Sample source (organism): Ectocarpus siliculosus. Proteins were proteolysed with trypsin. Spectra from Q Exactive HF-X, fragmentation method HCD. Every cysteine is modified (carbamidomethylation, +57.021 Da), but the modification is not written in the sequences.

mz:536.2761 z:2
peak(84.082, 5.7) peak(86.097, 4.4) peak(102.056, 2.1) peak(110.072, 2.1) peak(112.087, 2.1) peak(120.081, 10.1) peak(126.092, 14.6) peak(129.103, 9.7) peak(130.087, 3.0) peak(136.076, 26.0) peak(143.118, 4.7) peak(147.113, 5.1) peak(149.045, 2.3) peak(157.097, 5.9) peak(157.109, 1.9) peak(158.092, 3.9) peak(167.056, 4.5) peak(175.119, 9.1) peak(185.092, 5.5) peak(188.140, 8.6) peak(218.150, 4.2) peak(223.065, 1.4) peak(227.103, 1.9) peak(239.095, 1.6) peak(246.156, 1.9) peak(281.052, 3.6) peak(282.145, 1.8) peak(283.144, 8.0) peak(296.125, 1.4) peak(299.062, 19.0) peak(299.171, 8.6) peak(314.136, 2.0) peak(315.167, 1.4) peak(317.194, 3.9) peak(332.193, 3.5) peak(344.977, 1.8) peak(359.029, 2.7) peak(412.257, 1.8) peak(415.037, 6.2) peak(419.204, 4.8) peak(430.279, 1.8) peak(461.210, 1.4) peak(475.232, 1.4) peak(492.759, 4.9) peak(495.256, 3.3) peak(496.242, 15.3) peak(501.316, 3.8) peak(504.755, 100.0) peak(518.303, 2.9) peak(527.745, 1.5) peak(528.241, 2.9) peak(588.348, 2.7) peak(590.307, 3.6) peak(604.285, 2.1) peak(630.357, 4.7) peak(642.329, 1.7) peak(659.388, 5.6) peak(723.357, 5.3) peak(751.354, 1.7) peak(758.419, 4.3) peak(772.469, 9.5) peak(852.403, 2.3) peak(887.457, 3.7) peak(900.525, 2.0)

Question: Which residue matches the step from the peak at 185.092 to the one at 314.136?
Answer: The gap is 129.044, which matches glutamate (E), residue mass 129.043.

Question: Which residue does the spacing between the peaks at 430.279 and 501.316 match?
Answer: The observed gap, 71.037, agrees with the residue mass of alanine (A), 71.037.

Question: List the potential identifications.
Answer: SPEQEALAAR, near certain, 99%

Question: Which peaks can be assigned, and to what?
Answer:
m/z 86.097: immonium L/I
m/z 102.056: immonium E
m/z 112.087: immonium R-17
m/z 157.097: a2
m/z 157.109: y1-18
m/z 158.092: y1-17
m/z 175.119: y1
m/z 185.092: b2
m/z 246.156: y2
m/z 296.125: b3-18
m/z 314.136: b3
m/z 317.194: y3
m/z 430.279: y4
m/z 492.759: y9^2
m/z 501.316: y5
m/z 630.357: y6
m/z 758.419: y7
m/z 887.457: y8

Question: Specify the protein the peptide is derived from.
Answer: Uncharacterized protein (Esi_0039_0042, D7FZW7), residues 38 to 47.